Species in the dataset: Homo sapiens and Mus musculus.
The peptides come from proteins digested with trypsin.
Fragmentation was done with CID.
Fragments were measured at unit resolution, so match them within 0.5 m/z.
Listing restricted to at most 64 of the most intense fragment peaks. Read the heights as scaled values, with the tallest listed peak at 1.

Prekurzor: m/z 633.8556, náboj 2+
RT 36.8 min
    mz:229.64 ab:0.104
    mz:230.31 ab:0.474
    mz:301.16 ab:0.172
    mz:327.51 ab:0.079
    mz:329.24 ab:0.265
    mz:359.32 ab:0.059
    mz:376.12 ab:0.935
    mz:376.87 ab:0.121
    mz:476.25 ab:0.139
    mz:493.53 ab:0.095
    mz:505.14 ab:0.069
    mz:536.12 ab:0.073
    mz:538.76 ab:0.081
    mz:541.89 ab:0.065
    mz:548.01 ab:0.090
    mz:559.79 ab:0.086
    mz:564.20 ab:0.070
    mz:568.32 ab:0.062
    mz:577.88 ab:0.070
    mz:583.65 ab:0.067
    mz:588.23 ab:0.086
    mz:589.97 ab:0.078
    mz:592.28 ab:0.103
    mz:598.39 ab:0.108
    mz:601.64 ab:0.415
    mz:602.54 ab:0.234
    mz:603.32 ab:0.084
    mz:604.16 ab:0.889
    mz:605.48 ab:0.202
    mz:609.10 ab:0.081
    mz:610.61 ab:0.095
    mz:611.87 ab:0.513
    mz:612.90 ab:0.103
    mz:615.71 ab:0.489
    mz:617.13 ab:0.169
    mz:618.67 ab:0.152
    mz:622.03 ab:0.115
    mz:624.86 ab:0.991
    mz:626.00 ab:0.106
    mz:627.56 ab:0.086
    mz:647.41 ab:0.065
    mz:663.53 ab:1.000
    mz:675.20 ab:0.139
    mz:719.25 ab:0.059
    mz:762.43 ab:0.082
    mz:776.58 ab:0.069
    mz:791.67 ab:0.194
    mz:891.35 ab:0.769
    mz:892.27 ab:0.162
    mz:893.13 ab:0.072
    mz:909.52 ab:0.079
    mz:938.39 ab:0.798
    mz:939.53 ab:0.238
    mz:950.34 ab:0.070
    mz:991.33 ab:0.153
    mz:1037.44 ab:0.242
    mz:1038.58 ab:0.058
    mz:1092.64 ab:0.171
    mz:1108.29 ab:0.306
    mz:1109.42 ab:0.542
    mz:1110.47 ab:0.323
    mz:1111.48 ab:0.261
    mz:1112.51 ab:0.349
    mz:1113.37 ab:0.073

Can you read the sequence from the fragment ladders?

The uncharged mass of the precursor at m/z 633.8556 (2+) is 1265.697 Da.

Reading the y ions from the C-terminus, with water plus a proton (19.018) as the start:
y 505.14: +486.12 = perhaps E + K(+229.16) (order unknown)
y 592.28: +87.14 = S
y 663.53: +71.25 = A
y 791.67: +128.14 = Q
y 938.39: +146.72 = F
From the final y ion to the full peptide (MH+): 328.31 = V with the terminal +229.16

With a proton (1.007) as the starting point, the b ladder from the N-terminus reads:
b1 329.24: +328.23 = V with the terminal +229.16
b2 476.25: +147.01 = F
b3 604.16: +127.91 = Q
b5 762.43: +158.27 = perhaps A + S, or G + T (order unknown)
b 1092.64: +330.21 = a gap (residues unknown)
MH+ minus water minus the last b ion: 156.05 = R

That gives (tmt)-VFQAS<gap 330.21>R; these steps do not settle the rest.

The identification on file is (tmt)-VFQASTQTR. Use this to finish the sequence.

The gap of 330.21 is TQT, calculated 330.154.
The peptide's calculated mass is 1265.693 Da.

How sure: confident, 99%
Matched peaks: 505.14 y4, 592.28 y5, 663.53 y6, 791.67 y7, 938.39 y8, 329.24 b1, 476.25 b2, 604.16 b3, 762.43 b5, 1092.64 b8, 301.16 a1, 647.41 a4, 624.86 p-H2O 2+, 939.53 y8 isotope